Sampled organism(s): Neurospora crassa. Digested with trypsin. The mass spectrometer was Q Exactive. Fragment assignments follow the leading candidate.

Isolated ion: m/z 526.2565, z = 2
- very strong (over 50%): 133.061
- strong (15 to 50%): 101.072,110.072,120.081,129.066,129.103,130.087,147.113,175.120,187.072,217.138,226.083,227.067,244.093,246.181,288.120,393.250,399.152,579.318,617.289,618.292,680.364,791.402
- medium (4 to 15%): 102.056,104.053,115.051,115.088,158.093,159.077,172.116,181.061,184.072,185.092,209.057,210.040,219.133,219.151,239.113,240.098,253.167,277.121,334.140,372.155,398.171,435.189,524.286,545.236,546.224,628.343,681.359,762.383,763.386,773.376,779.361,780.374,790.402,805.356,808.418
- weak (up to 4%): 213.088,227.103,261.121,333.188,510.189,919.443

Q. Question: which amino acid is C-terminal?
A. Lysine, i.e. K.

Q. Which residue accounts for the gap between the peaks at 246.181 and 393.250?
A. Between the peaks lies a gap of 147.069, matching phenylalanine (F), for which the residue mass is 147.068.

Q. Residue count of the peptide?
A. 9 residues long.

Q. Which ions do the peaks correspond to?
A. 147.113 (y1) | 246.181 (y2) | 393.250 (y3) | 579.318 (y5) | 680.364 (y6) | 808.418 (y7) | 244.093 (b2) | 372.155 (b3) | 129.103 (y1-18) | 130.087 (y1-17) | 790.402 (y7-18) | 791.402 (y7-17) | 919.443 (y8-17) | 226.083 (b2-18) | 227.067 (b2-17) | 288.120 (int TGE) | 334.140 (int GEF) | 435.189 (int TGEF) | 101.072 (imm(Q)) | 102.056 (imm(E)) | 120.081 (imm(F))

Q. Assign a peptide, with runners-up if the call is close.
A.
1. DQQTGEFVK (99%)

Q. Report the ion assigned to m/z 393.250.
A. For m/z 393.250, the assignment is y3: the last 3 residues (FVK), charge 1+.

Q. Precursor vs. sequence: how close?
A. Computed m/z 526.2564, giving +0.2 ppm error.